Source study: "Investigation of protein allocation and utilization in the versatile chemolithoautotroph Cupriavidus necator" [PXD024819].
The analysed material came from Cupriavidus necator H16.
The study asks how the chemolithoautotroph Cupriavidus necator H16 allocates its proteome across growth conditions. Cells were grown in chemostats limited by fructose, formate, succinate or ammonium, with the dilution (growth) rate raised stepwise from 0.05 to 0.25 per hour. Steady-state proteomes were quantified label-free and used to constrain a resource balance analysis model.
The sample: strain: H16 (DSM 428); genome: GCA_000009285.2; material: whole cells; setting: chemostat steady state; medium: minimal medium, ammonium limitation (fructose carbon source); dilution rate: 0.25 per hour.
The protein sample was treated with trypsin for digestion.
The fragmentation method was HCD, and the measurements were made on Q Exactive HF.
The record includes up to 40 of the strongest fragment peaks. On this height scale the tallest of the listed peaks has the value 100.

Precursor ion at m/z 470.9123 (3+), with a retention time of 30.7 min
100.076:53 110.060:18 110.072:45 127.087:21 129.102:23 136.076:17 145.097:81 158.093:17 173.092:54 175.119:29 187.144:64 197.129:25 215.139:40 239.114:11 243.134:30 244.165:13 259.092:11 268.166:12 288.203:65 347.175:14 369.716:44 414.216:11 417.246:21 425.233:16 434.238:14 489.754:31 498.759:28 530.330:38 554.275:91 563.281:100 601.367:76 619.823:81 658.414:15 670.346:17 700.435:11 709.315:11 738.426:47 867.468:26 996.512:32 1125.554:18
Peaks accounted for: {"175.119": "y1", "288.203": "y2", "417.246": "y3", "530.330": "y4", "601.367": "y5", "738.426": "y6", "369.716": "y6++", "867.468": "y7", "434.238": "y7++", "996.512": "y8", "498.759": "y8++", "1125.554": "y9", "563.281": "y9++", "619.823": "y10++", "670.346": "y11++", "173.092": "b2", "158.093": "y1-NH3", "425.233": "y7-H2O++", "489.754": "y8-H2O++", "554.275": "y9-H2O++", "268.166": "b3-H2O", "145.097": "a2", "187.144": "TI-CO internal", "197.129": "TI-H2O internal", "215.139": "TI internal", "243.134": "IE internal", "259.092": "EE internal", "110.072": "imm H"}
Sequences that fit:
1. ATIEEEHALELR (0.99)
Monoisotopic mass: 1409.7151 Da | Matched intensity: 84% | Backbone bonds with an ion: 11 of 11 | Residues whose order the peaks leave open: none